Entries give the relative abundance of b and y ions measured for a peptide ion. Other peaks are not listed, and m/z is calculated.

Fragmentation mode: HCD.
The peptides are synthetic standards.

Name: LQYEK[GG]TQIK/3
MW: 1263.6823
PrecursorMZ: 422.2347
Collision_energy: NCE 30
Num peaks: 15
147.113 709 y1
242.150 949 b2
260.197 440 y2
366.224 70 y5++
388.255 230 y3
405.213 110 b3
430.745 50 y6++
489.303 999 y4
512.277 290 y7++
534.256 70 b4
731.441 430 y5
776.394 10 b5
860.484 230 y6
877.441 30 b6
1023.547 20 y7

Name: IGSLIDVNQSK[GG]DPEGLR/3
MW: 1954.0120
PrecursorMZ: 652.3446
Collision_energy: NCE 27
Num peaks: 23
171.113 260 b2
175.119 130 y1
258.145 280 b3
286.164 90 y5++
345.224 150 y3
371.229 230 b4
508.262 70 y8++
571.320 999 y5
599.340 40 b6
629.313 250 y10++
678.847 180 y11++
686.347 470 y6
736.360 559 y12++
792.902 569 y13++
849.444 150 y14++
892.961 260 y15++
921.471 709 y16++
928.485 170 y7
1015.517 400 y8
1143.575 120 y9
1257.618 220 y10
1356.687 40 y11
1471.714 110 y12

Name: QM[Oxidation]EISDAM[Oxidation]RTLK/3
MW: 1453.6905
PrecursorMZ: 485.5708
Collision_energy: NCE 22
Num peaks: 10
147.113 45 y1
276.101 30 b2
368.213 212 y6++
425.726 61 y7++
469.242 999 y8++
525.784 348 y9++
590.306 893 y10++
654.800 61 b11++
663.823 61 y11++
720.287 15 b6

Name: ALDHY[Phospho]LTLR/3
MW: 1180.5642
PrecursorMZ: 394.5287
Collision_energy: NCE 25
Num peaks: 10
175.119 130 y1
185.128 40 b2
288.203 90 y2
389.251 200 y3
441.715 480 y6++
499.229 999 y7++
502.335 110 y4
555.771 659 y8++
680.244 30 b5
745.364 340 y5

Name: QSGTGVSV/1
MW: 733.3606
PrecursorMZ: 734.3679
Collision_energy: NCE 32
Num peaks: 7
205.118 999 y2
216.098 904 b2
273.119 380 b3
374.167 380 b4
431.188 619 b5
530.257 666 b6
617.289 666 b7

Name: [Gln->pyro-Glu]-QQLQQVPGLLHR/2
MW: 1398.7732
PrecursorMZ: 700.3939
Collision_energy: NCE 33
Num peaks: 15
175.119 80 y1
240.098 150 b2
312.178 70 y2
346.714 30 y6++
353.182 290 b3
425.262 60 y3
481.241 160 b4
538.346 10 y4
595.367 40 y5
609.299 170 b5
692.420 999 y6
708.367 60 b6
791.489 160 y7
919.547 130 y8
1047.606 40 y9

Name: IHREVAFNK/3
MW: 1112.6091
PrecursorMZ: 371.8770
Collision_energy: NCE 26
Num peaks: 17
147.113 110 y1
251.150 70 b2
261.156 90 y2
268.651 40 b4++
318.185 70 b5++
353.703 90 b6++
408.224 50 y3
427.238 50 b7++
432.240 130 y7++
479.261 90 y4
484.259 30 b8++
500.770 999 y8++
578.330 20 y5
635.362 20 b5
706.399 120 b6
707.372 40 y6
853.468 50 b7

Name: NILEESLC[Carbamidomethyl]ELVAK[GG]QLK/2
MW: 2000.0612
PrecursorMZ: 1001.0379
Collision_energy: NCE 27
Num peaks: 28
147.113 90 y1
228.134 599 b2
260.197 60 y2
341.218 400 b3
388.255 270 y3
470.261 370 b4
599.304 180 b5
630.393 350 y4
686.336 170 b6
701.430 999 y5
766.411 70 y12++
799.420 120 b7
800.499 390 y6
830.932 70 y13++
887.474 719 y14++
913.583 340 y7
944.016 260 y15++
959.450 120 b8
1042.625 420 y8
1088.493 160 b9
1201.577 190 b10
1202.656 969 y9
1300.645 170 b11
1315.740 360 y10
1402.772 639 y11
1531.815 400 y12
1660.857 310 y13
1773.942 160 y14

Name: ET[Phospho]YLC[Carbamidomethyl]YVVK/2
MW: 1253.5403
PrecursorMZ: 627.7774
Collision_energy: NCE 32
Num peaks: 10
147.113 360 y1
246.181 290 y2
311.064 40 b2
345.250 120 y3
391.217 40 y6++
472.749 30 y7++
508.313 280 y4
668.344 999 y5
781.428 759 y6
944.491 220 y7